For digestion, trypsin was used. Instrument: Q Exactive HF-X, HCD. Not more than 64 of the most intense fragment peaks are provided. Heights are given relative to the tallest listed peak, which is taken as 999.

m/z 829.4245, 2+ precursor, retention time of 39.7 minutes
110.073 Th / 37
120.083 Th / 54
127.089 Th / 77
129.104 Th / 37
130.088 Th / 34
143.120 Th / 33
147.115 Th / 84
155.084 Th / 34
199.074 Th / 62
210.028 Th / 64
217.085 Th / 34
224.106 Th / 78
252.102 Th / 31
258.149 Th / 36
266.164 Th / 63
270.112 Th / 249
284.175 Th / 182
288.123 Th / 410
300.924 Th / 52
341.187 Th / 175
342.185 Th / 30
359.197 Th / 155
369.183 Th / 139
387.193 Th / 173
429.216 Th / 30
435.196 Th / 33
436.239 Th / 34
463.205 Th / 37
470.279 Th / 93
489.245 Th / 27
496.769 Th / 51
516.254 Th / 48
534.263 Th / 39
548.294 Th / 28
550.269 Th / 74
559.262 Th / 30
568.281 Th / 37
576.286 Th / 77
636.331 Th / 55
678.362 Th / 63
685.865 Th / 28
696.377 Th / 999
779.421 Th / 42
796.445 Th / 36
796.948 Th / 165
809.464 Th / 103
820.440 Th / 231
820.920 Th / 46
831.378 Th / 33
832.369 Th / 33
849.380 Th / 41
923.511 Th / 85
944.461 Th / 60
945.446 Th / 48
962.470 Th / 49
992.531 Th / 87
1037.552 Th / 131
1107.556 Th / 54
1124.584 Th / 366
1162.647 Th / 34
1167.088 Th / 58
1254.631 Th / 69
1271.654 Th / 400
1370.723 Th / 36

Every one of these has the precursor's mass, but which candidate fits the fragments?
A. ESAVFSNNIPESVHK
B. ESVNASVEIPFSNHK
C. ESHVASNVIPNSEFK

Answer: A
b and y ions with a match: 18 for A, 3 for B and 2 for C.

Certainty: confident, 99%
Peak identities: y1+ (147.115), y2+ (284.175), y4+ (470.279), y6+ (696.377), y7+ (809.464), y8+ (923.511), y9+ (1037.552), y10+ (1124.584), y11+ (1271.654), y11++ (636.331), y12+ (1370.723), y12++ (685.865), b2+ (217.085), b3+ (288.123), b4+ (387.193), b5+ (534.263), b8+ (849.380), b9+ (962.470), y1-H2O+ (129.104), y1-NH3+ (130.088), y2-H2O+ (266.164), y6-H2O+ (678.362), y10-NH3+ (1107.556), y11-NH3+ (1254.631), b2-H2O+ (199.074), b3-H2O+ (270.112), b4-H2O+ (369.183), b5-H2O+ (516.254), b8-H2O+ (831.378), b9-H2O+ (944.461), b9-NH3+ (945.446), a4+ (359.197), internal-SAV (258.149), internal-SNNI (429.216), internal-PESVH (550.269), imm(H) (110.073), imm(F) (120.083)